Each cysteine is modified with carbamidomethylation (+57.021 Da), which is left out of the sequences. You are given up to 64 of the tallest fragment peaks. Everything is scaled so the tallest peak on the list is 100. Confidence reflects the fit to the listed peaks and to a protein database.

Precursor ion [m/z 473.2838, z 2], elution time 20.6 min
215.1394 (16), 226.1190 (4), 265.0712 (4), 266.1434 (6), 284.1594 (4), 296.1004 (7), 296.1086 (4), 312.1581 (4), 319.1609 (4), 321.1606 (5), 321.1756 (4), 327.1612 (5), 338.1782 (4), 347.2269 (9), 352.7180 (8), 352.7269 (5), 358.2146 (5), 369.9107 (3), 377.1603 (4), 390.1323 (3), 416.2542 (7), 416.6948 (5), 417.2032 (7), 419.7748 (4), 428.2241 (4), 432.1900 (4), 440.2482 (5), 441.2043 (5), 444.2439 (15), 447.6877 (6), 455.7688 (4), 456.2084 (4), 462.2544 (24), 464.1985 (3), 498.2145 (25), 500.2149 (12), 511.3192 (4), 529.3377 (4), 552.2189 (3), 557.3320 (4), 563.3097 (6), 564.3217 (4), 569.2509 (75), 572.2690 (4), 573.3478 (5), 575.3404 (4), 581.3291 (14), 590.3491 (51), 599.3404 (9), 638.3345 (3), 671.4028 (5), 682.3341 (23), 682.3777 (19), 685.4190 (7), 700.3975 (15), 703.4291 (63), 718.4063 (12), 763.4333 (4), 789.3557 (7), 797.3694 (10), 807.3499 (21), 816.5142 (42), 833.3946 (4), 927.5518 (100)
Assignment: ELLKDTVK
Certainty: very high
Modified residues: none
Calculated mass: 944.5542 Da
Precursor error: -1.3 ppm
Explained intensity: 37%
Protein match: ABC membrane transporter, periplasmic component (CCNA_02405, A0A0H3C9P7)
Protein positions: 121-128
Precursor neutral mass: 944.553 Da
Assignments: a2 = 215.1394, y3 = 347.2269, y4-H2O = 444.2439, y4 = 462.2544, b5-H2O = 581.3291, y5 = 590.3491, b5 = 599.3404, b6-H2O = 682.3777, y6-H2O = 685.4190, b6 = 700.3975, y6 = 703.4291, y7 = 816.5142

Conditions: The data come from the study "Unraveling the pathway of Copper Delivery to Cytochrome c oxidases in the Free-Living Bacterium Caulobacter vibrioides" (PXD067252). Species of origin: Caulobacter vibrioides NA1000. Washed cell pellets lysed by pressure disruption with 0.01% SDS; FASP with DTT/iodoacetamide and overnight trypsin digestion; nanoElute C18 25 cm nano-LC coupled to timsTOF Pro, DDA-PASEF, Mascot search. Recorded for this sample: strain: NA1000; material: whole cells. The protease here was trypsin. Data were collected on timsTOF Pro.